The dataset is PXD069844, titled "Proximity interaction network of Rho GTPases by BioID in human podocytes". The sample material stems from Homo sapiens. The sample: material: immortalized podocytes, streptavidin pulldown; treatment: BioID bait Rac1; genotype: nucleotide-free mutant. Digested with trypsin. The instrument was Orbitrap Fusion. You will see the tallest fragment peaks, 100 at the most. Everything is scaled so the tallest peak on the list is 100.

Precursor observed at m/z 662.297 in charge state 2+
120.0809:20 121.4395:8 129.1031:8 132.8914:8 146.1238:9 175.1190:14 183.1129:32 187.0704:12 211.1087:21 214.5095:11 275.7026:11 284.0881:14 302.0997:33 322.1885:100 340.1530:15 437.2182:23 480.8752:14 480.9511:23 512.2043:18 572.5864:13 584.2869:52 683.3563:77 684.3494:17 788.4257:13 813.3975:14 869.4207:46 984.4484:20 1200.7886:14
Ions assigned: imm F (120.0809), y(1)+ (175.1190), a(2)+ (183.1129), b(2)+ (211.1087), internal EDG-H2O (284.0881), internal EDG (302.0997), y(2)+ (322.1885), b(3)+ (340.1530), y(3)+ (437.2182), b(5)+ (512.2043), y(4)+ (584.2869), y(5)+ (683.3563), y(7)+ (869.4207), y(8)+ (984.4484)
Ranked matches:
1) [Gln->pyro-Glu]-QVEDGEVFDFR 99%
PTMs: cyclisation to pyroglutamate on the N-terminus
Formula: C59H82N14O21
Explained intensity: 73%
Cleavages seen: 9 of 10
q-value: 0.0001
Protein's organism: Homo sapiens
Measured neutral mass: 1322.579 Da